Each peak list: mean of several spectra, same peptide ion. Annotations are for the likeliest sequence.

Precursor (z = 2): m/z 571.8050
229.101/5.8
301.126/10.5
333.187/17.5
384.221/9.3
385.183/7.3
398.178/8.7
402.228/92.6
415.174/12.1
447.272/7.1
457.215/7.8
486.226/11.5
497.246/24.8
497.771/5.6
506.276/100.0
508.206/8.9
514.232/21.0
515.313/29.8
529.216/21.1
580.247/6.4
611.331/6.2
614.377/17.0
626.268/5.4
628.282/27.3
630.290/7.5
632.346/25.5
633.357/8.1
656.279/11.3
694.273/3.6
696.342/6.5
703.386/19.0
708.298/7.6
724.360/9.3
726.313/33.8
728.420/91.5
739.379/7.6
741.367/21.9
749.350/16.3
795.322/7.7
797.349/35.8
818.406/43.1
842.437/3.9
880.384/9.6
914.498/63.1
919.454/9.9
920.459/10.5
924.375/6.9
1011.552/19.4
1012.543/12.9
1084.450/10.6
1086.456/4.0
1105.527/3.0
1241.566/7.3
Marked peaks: y4 402.228, y5 +I 515.313, y6 +V 614.377, y7 +N 728.420, y8 +W 914.498, y9 +P 1011.552, y9²⁺ 506.276, b2 +MP 229.101, b3 +W 415.174, b4 +N 529.216, b5 +V 628.282, b6 +I 741.367, y4-H2O 384.221, y9-NH3²⁺ 497.771, internal-WN 301.126, internal-PWN 398.178, internal-PWNV 497.246, y9 isotope 1012.543
Leading candidate: MPWNVIPGTK
Probability: 0.99
Modifications: none
Elemental formula: C53H83N13O13S
Monoisotopic mass: 1141.5954 Da

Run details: Derived from Zea mays. For these spectra the fragmentation method was CID.